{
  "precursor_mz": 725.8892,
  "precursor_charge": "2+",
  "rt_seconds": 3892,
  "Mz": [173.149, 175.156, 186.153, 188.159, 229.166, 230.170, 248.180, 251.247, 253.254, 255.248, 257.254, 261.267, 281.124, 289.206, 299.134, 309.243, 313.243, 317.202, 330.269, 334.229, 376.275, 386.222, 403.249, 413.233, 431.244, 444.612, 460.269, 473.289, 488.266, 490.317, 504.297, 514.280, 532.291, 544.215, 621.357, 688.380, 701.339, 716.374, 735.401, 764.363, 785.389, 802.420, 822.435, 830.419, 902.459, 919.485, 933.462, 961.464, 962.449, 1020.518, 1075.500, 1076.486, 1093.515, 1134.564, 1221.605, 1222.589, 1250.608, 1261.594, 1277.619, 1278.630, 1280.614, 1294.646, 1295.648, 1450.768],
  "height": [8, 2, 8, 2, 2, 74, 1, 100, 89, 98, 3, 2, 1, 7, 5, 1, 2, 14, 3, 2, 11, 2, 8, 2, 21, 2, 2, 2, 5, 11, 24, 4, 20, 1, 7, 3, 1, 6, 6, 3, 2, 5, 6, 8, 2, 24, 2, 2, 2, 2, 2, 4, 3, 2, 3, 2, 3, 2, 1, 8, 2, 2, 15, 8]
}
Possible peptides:
1. [TMT6plex]-SNTPSNMNK[TMT6plex] | 99%
Mods: a TMT 6/10/11-plex tag on the N-terminus and a TMT 6/10/11-plex tag on K9
Monoisotopic mass: 1449.7652 Da
Precursor error: -0.9 ppm
Explained intensity: 43%
Bonds covered: 8 of 8
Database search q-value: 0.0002
From protein: ZP domain-containing protein (MGAL_10B052630, A0A8B6FDI6)
Measured neutral mass: 1449.764 Da
Residues whose order the peaks leave open: none
Peak assignments:
230.17  intact tag
504.30  a3
919.49  y6
431.24  b2
532.29  b3
317.20  b1
376.28  y1
490.32  y2
403.25  a2
830.42  b6
1450.77  precursor
621.36  y3
289.21  a1
735.40  y4
716.37  b5
822.44  y5
299.13  internal PSN
802.42  a6
514.28  b3-H2O
688.38  a5
961.46  b7
1075.50  b8
933.46  a7
902.46  y6-NH3
413.23  b2-H2O
473.29  y2-NH3
544.22  internal PSNMN
281.12  internal PSN-H2O

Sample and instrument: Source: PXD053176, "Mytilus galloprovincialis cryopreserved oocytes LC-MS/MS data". Source organism: Mytilus galloprovincialis. The sample: material: oocytes; multiplexed conditions: seawater control, DMSO 1.5 M, ethylene glycol 1.5 M, each cryoprotectant with flash freezing or monitored slow freezing; fraction: 5. The proteins underwent trypsin digestion. For these measurements the instrument was LTQ Orbitrap Elite.